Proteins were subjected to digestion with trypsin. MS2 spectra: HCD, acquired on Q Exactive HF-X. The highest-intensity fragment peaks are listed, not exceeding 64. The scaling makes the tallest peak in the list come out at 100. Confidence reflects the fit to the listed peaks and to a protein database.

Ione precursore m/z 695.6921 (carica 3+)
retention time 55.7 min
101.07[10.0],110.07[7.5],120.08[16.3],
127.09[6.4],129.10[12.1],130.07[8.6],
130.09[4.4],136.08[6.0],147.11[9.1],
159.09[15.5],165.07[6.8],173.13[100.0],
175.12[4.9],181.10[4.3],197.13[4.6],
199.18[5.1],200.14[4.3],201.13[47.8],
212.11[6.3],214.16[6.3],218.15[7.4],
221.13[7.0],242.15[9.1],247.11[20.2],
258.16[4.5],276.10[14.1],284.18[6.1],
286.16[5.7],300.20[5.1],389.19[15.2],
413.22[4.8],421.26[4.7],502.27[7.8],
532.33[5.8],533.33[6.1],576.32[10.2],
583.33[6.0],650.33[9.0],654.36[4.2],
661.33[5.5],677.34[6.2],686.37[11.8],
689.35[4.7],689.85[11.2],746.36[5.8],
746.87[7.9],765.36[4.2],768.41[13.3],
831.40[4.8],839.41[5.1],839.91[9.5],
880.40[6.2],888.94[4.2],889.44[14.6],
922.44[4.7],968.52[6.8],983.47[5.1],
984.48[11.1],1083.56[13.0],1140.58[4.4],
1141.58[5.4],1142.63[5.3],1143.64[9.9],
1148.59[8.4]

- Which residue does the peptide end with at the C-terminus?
  K (lysine).

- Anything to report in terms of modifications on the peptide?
  Yes. To report: oxidation on M1.

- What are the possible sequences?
  M(ox)QLISWNIDSINAAVEHK
Chance of being right: 99%
Runners-up: n/a

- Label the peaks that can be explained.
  {"immonium Q": 101.07, "immonium H": 110.07, "y1-18": 129.10, "y1-17": 130.09, "y1": 147.11, "immonium W": 159.09, "b2-64": 212.11, "int AAV": 242.15, "b2": 276.10, "y2": 284.18, "b3": 389.19, "y3": 413.22, "b4": 502.27, "y5": 583.33, "y6": 654.36, "y7": 768.41, "b7": 889.44, "y9": 968.52, "y10": 1083.56, "b10-64": 1140.58, "b10-64 13C": 1141.58}